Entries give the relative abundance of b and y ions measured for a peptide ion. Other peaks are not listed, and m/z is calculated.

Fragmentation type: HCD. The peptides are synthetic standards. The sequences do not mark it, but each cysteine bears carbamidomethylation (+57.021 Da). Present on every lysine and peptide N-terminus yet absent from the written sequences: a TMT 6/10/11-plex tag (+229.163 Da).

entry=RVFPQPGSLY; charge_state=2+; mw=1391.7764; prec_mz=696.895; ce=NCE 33
#mass/charge|rel. int.|Annotation
182.08|110|y1
295.17|140|y2
386.27|80|b1
429.26|380|b5(2+)
477.79|120|b6(2+)
485.34|30|b2
506.30|340|b7(2+)
536.27|380|y5
549.82|1000|b8(2+)
606.36|440|b9(2+)
632.41|170|b3
729.46|40|b4
761.38|50|y7
857.52|500|b5
908.45|10|y8
1011.59|70|b7
1098.63|160|b8
1211.71|30|b9

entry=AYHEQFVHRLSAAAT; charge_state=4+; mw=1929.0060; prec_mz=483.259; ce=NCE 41
#mass/charge|rel. int.|Annotation
120.07|890|y1
191.10|90|y2
301.17|550|b3(2+)
301.21|460|b1
365.69|470|b4(2+)
429.72|620|b5(2+)
463.26|40|y9(2+)
464.27|1000|b2
466.58|180|b9(3+)
503.25|150|b6(2+)
504.28|80|b10(3+)
533.29|280|y6
552.79|60|b7(2+)
556.97|50|b12(3+)
601.33|430|b3
621.32|60|b8(2+)
699.37|60|b9(2+)
730.37|220|b4
755.91|30|b10(2+)
799.43|150|b11(2+)
834.94|70|b12(2+)
858.43|50|b5
870.46|20|b13(2+)
1005.50|40|b6
1104.57|30|b7

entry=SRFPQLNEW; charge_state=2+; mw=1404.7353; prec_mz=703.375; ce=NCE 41
#mass/charge|rel. int.|Annotation
205.10|308|y1
317.20|154|b1
359.22|256|b4(2+)
423.25|1000|b5(2+)
473.30|487|b2
479.79|308|b6(2+)
536.81|846|b7(2+)
601.33|205|b8(2+)
620.37|103|b3
717.42|282|b4
786.38|103|y6
845.48|461|b5
933.45|26|y7
958.57|103|b6
1072.61|179|b7
1089.55|26|y8
1201.65|26|b8

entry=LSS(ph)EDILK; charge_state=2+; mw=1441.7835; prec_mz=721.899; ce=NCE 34
#mass/charge|rel. int.|Annotation
343.25|600|b1
376.28|1000|y1
430.29|130|b2
489.36|300|y2
602.44|370|y3
717.47|110|y4
841.35|130|b5
846.51|140|y5
1067.52|70|b7

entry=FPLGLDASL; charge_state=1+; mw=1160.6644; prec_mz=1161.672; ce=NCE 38
#mass/charge|rel. int.|Annotation
219.13|40|y2
377.24|1000|b1
474.29|190|b2
587.38|180|b3
644.40|260|b4
757.48|70|b5
785.44|70|y8
872.51|270|b6
943.55|40|b7
1030.58|20|b8

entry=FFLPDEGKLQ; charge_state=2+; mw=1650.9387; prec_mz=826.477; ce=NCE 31
#mass/charge|rel. int.|Annotation
147.08|50|y1
377.24|360|b1
508.28|50|y7(2+)
524.31|590|b2
617.42|30|y3
637.39|820|b3
674.44|170|y4
696.90|320|b8(2+)
753.44|610|b9(2+)
803.48|350|y5
849.47|310|b5
918.51|60|y6
978.51|90|b6
1015.56|1000|y7
1128.65|200|y8
1275.71|220|y9

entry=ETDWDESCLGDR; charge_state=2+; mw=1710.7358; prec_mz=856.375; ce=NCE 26
#mass/charge|rel. int.|Annotation
175.12|650|y1
290.15|40|y2
347.17|70|y3
359.21|300|b1
460.26|130|b2
575.29|1000|b3
620.28|30|y5
707.31|260|y6
761.37|100|b4
836.36|760|y7
876.39|850|b5
951.38|110|y8
1005.44|260|b6
1092.47|80|b7
1137.46|880|y9
1252.50|240|b8
1353.54|260|y11
1365.58|120|b9
1422.60|40|b10
1537.63|430|b11

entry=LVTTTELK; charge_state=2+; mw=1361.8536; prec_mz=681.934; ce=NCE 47
#mass/charge|rel. int.|Annotation
343.25|1000|b1
376.28|380|y1
442.32|330|b2
489.36|190|y2
543.37|130|b3
618.40|60|y3
644.42|70|b4
719.45|50|y4
745.47|40|b5
820.50|30|y5
874.51|50|b6
921.55|40|y6
1020.61|20|y7

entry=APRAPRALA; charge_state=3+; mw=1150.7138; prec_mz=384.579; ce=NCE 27
#mass/charge|rel. int.|Annotation
203.14|143|y2
264.17|179|y5(2+)
277.68|1000|b3(2+)
299.69|36|y6(2+)
301.21|571|b1
313.20|214|b4(2+)
426.26|250|y8(2+)
430.28|36|y4
439.78|71|b6(2+)
527.33|786|y5
598.37|571|y6

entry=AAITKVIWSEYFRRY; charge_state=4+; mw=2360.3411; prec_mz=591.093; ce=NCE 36
#mass/charge|rel. int.|Annotation
182.08|38|y1
301.21|115|b1
321.18|192|y4(2+)
338.18|77|y2
372.24|154|b2
402.71|692|y5(2+)
472.32|923|b5(2+)
485.33|115|b3
510.75|38|y7(2+)
521.85|1000|b6(2+)
578.40|1000|b7(2+)
586.38|77|b4
603.79|38|y8(2+)
626.35|38|y12(3+)
660.33|77|y9(2+)
664.04|77|y13(3+)
671.44|154|b8(2+)
675.40|115|b13(3+)
687.72|154|y14(3+)
709.86|38|y10(2+)
714.95|115|b9(2+)
779.47|192|b10(2+)
1206.57|38|y8

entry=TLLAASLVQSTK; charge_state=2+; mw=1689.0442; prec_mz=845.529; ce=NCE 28
#mass/charge|rel. int.|Annotation
331.22|500|b1
376.28|430|y1
444.30|690|b2
477.32|320|y2
557.39|1000|b3
564.36|530|y3
628.42|870|b4
692.41|780|y4
699.46|590|b5
786.49|520|b6
791.48|670|y5
899.58|350|b7
904.57|280|y6
991.60|560|y7
998.64|460|b8
1062.64|490|y8
1126.70|170|b9
1133.67|560|y9
1213.74|120|b10
1246.76|310|y10
1359.84|160|y11

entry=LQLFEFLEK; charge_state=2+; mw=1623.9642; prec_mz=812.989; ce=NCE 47
#mass/charge|rel. int.|Annotation
343.25|750|b1
376.28|360|y1
471.31|1000|b2
505.32|180|y2
584.40|320|b3
618.40|100|y3
731.47|180|b4
765.47|90|y4
860.51|220|b5
894.51|40|y5
1007.58|60|b6
1041.58|30|y6
1120.66|10|b7